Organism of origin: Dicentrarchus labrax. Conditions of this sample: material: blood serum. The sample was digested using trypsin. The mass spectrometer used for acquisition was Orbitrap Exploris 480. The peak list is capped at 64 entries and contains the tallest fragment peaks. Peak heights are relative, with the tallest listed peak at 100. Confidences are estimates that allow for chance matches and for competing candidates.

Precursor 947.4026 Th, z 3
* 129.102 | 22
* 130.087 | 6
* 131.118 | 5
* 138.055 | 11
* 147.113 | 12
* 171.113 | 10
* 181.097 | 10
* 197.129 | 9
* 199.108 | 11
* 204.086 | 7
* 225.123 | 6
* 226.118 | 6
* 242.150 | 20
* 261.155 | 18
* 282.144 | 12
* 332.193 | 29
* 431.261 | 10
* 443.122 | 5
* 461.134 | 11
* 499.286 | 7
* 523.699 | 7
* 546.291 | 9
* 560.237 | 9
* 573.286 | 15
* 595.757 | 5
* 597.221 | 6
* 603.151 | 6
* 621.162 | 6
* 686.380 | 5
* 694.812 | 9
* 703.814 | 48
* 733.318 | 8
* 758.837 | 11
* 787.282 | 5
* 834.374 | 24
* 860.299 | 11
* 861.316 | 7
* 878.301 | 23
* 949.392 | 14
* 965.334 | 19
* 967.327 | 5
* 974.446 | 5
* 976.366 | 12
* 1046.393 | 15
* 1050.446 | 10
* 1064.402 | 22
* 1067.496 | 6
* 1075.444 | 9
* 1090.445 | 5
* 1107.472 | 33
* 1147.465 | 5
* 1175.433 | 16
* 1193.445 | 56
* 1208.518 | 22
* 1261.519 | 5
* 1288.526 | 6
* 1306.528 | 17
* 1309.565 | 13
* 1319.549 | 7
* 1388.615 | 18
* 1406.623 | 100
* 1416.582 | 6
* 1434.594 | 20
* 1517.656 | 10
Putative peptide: C[+39.9949]SETC[+57.0215]KESVEIQPTTGTDC[+57.0215]QDVANK
Conf.: 0.70
Observed mass: 2839.186 Da
Annotation:
m/z 1406.623: y13
m/z 1193.445: b10
m/z 703.814: y13(2+)
m/z 1107.472: y10
m/z 332.193: y3
m/z 834.374: y7
m/z 878.301: b7
m/z 129.102: y1-H2O
m/z 1208.518: y11
m/z 1064.402: b9
m/z 242.150: int. IQ
m/z 1434.594: b12
m/z 965.334: b8
m/z 261.155: y2
m/z 1388.615: y13-H2O
m/z 1306.528: b11
m/z 1175.433: b10-H2O
m/z 1046.393: b9-H2O
m/z 1309.565: y12
m/z 147.113: y1
m/z 199.108: int. PT
m/z 461.134: b4
m/z 758.837: y14-H2O(2+)
m/z 860.299: b7-H2O
m/z 1050.446: y9
m/z 171.113: int. VA
m/z 181.097: int. PT-H2O
m/z 1517.656: y14-NH3
m/z 431.261: y4
m/z 694.812: y13-H2O(2+)
m/z 546.291: y5
m/z 523.699: b9-H2O(2+)
m/z 226.118: int. QP
m/z 130.087: y1-NH3
m/z 621.162: b5
m/z 597.221: b10(2+)
m/z 1288.526: b11-H2O
m/z 1416.582: b12-H2O
m/z 603.151: b5-H2O
m/z 595.757: y11-H2O(2+)
m/z 443.122: b4-H2O
m/z 1090.445: y10-NH3